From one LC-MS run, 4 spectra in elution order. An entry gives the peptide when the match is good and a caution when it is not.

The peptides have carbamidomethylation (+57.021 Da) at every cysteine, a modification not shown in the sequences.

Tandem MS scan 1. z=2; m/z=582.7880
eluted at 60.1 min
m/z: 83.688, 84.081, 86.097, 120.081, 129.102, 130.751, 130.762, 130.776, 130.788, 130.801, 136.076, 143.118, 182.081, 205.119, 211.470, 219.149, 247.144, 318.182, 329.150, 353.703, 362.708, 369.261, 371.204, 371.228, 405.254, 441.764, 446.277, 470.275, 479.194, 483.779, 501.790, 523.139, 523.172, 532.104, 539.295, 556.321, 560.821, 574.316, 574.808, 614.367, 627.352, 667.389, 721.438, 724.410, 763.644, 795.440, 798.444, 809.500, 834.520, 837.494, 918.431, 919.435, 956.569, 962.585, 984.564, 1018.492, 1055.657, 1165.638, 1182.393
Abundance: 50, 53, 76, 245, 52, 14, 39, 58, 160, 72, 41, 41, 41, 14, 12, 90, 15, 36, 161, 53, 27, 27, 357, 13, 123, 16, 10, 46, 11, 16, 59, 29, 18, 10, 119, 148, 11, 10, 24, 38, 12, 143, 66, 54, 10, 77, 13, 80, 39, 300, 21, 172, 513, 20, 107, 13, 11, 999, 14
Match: no peptide assigned
Neutral mass: 1163.561 Da
Some peaks fit a peptide that may have been co-isolated: RVDPAKGLFY (2+), giving y1 at 182.08 | y2 at 329.15 | b3 at 371.20 | b5 at 539.30 | y5 at 627.35 | b6 at 667.39 | b7 at 724.41 | y7 at 795.44 | b8 at 837.49 | b9 at 984.56

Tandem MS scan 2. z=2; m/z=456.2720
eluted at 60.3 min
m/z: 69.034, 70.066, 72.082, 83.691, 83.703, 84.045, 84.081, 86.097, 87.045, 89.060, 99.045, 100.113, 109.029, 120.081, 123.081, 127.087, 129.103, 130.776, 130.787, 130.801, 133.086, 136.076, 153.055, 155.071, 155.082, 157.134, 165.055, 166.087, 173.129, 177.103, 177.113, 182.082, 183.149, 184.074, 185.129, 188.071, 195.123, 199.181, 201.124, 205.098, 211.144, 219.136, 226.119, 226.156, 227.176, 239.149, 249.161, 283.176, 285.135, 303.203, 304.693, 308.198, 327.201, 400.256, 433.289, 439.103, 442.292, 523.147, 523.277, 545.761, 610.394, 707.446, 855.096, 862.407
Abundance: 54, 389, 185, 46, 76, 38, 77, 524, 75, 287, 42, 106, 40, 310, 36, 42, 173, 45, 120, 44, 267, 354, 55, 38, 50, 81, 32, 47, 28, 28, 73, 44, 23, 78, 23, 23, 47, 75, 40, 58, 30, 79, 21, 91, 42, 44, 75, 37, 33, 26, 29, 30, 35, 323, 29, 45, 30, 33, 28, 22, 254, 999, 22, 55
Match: FGPPIPKGV, probability 0.65; or something else, probability 0.35
Neutral mass: 910.529 Da
Explained peaks: y3 at 303.20 | y4 at 400.26 | y6 at 610.39 | y7 at 707.45 | b2 at 205.10 | a2 at 177.10 | int(GP-CO) at 127.09 | int(GP) at 155.08 | int(PI-CO) at 183.15 | int(PI) at 211.14 | int(PK) at 226.16 | int(PKG) at 283.18 | int(PPI) at 308.20 | immonium P at 70.07 | immonium V at 72.08 | immonium K-NH3 at 84.08 | immonium L/I at 86.10 | immonium F at 120.08

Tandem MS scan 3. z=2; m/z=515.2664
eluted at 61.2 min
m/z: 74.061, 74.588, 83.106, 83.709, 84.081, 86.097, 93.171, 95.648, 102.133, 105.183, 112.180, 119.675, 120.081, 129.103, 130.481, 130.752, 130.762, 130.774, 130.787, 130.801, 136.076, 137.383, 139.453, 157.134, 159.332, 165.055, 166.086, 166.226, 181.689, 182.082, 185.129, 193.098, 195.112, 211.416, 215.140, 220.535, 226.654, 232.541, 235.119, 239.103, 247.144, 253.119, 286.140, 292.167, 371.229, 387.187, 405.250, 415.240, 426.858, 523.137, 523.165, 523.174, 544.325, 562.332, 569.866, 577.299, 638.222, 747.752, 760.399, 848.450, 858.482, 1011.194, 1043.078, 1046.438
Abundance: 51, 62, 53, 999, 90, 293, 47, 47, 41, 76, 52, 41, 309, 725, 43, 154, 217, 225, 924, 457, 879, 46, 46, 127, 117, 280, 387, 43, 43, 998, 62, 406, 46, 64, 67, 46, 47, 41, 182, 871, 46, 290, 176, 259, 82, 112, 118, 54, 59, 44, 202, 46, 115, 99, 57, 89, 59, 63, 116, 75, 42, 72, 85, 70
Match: YKIGDLTGY, probability 0.80; or something else, probability 0.20
Neutral mass: 1028.518 Da
Explained peaks: y1 at 182.08 | y2 at 239.10 | b2 at 292.17 | b3 at 405.25 | b5 at 577.30 | b8 at 848.45 | int(IGD) at 286.14 | int(GDLT) at 387.19 | immonium T at 74.06 | immonium K-NH3 at 84.08 | immonium L/I at 86.10 | immonium Y at 136.08

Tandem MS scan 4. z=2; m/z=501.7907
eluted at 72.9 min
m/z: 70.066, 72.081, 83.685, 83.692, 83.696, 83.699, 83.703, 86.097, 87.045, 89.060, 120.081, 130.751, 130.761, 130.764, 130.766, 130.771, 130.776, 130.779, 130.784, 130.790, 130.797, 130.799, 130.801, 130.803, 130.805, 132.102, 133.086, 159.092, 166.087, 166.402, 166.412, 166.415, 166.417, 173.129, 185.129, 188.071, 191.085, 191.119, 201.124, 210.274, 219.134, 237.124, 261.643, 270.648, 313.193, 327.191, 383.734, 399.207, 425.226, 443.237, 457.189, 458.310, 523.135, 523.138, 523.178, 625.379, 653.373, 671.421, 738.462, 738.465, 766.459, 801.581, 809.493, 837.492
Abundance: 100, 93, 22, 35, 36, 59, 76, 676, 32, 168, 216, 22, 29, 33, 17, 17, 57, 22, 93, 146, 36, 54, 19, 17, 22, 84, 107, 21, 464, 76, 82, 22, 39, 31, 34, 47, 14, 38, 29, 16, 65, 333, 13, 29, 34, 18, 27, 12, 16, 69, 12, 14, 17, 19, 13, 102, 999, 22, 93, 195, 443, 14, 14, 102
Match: RQGTPLIAF, probability 0.85; or something else, probability 0.15
Mass error: +1.0 ppm; Neutral mass: 1001.567 Da
Explained peaks: y1 at 166.09 | y2 at 237.12 | b4 at 443.24 | b5 2+ at 270.65 | b6 at 653.37 | b6 2+ at 327.19 | b7 at 766.46 | b7 2+ at 383.73 | b8 at 837.49 | b4-H2O at 425.23 | b5-H2O 2+ at 261.64 | a6 at 625.38 | a7 at 738.47 | int(IA) at 185.13 | immonium P at 70.07 | immonium L/I at 86.10 | immonium F at 120.08

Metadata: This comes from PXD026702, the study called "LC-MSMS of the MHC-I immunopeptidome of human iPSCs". Sample source (organism): Homo sapiens. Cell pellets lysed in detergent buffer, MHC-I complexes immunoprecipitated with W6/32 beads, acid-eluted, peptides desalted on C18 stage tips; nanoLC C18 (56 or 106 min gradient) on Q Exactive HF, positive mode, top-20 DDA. Protease digestion: not performed. MS instrument: Q Exactive HF.